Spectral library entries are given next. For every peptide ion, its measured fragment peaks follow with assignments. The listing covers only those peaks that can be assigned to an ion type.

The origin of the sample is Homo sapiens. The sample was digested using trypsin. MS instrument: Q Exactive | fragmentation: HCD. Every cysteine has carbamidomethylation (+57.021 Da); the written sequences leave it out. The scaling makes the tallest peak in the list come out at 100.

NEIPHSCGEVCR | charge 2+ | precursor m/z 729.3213
[
[110.07,7] imm H
[133.04,4] imm C(cam)
[175.12,6] y1
[187.07,3] GE internal
[207.12,6] PH-CO internal
[216.10,18] a2
[226.08,9] b2-H2O
[235.12,22] PH internal
[244.09,94] b2
[357.18,23] b3
[434.22,4] y3
[493.70,3] y8-H2O++
[502.71,27] y8++
[542.23,17] y9-H2O++
[542.72,5] y9-NH3++
[551.23,90] y9++
[591.29,3] b5
[607.77,12] y10++
[867.35,29] y7
[1004.41,10] y8
[1084.43,3] y9-NH3
[1101.46,100] y9
]
Probability correct: 99%

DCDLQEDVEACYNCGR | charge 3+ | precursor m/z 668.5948
[
[101.07,36] imm Q
[102.06,72] imm E
[133.04,48] imm C(cam)
[136.08,100] imm Y
[175.12,29] y1
[232.14,19] y2
[276.07,31] b2
[373.14,26] QED internal
[391.09,85] b3
[392.17,25] y3
[415.16,17] y6++
[504.17,44] b4
[506.21,66] y4
[632.23,25] b5
[761.28,22] b6
[829.31,93] y6
[876.31,48] b7
[900.35,86] y7
[1029.39,43] y8
]
Probability correct: 99%